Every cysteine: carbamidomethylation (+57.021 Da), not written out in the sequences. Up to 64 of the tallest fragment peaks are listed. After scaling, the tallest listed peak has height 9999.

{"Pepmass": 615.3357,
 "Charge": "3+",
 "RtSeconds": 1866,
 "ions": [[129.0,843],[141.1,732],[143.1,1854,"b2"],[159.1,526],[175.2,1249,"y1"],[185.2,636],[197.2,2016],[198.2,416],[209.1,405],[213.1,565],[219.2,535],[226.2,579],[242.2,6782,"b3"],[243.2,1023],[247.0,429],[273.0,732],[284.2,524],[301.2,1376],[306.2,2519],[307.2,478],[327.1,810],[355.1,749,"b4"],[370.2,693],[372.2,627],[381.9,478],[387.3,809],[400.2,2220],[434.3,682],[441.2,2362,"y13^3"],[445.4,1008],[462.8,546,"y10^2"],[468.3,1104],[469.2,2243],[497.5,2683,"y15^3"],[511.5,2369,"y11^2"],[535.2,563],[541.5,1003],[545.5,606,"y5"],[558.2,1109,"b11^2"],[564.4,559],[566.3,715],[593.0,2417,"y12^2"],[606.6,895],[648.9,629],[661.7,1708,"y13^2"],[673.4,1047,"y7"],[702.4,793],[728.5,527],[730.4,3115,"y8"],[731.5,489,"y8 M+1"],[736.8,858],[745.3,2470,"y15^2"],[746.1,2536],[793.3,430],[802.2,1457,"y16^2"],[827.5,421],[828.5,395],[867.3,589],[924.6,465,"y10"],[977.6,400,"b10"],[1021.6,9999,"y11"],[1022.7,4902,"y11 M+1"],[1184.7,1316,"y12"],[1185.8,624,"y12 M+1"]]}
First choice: AAVIPAHYPGHGGATVVAR
Confidence in the match: very high
PTMs: none | Chemical formula: C83H130N26O22 | Error: -0.0 ppm | Bonds covered: 12 of 18 | From protein: Beta-lactamase-like protein (MSMEI_3296, I7GB43) | Position in protein: 271-289 | Measured neutral mass: 1842.985 Da | Order not shown by the fragments: P5-A6, G13-A14, T15-A18

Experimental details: The specimen is from Mycolicibacterium smegmatis. Conditions of this sample: material: whole cells; medium: Middlebrook 7H9; time: mid-exponential phase (OD600 0.8); genotype: wild type. Proteolytic enzyme: trypsin. Instrument: Orbitrap Fusion. Fragment tolerance: 0.5 m/z.